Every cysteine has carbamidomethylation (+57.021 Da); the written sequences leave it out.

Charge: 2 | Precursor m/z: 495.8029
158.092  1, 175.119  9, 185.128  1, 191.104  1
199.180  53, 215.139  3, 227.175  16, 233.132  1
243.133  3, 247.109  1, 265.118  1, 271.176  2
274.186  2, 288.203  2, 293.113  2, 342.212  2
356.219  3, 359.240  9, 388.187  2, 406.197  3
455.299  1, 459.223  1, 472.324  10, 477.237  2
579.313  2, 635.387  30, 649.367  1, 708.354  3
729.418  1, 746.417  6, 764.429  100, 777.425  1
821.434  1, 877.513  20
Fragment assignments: 175.119 y1 +R, 288.203 y2 +I, 359.240 y3 +A, 472.324 y4 +L, 635.387 y5 +Y, 764.429 y6 +E, 877.513 y7 +I, 227.175 b2 +II, 356.219 b3 +E, 158.092 y1-NH3, 271.176 y2-NH3, 342.212 y3-NH3, 455.299 y4-NH3, 746.417 y6-H2O, 199.180 a2, 185.128 internal-LA, 215.139 internal-IE-CO, 243.133 internal-IE, 265.118 internal-EY-CO, 293.113 internal-EY, 388.187 internal-IEY-H2O, 406.197 internal-IEY, 477.237 internal-EYLA
Putative peptide: IIEYLAIR
Est. probability: 0.99
Formula: C47H79N11O12 | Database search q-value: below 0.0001 | Measured neutral mass: 989.591 Da

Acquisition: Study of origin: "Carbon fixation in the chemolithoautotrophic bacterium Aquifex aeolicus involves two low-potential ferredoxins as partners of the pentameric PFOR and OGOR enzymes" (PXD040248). The sample material stems from Aquifex aeolicus. Sample details: strain: VF5; material: cells; medium: SME mineral medium with H2/CO2 and thiosulfate; time: late exponential phase; extract: soluble fraction. Protease used: trypsin. The mass spectrometer used was Q Exactive, with HCD as the fragmentation method.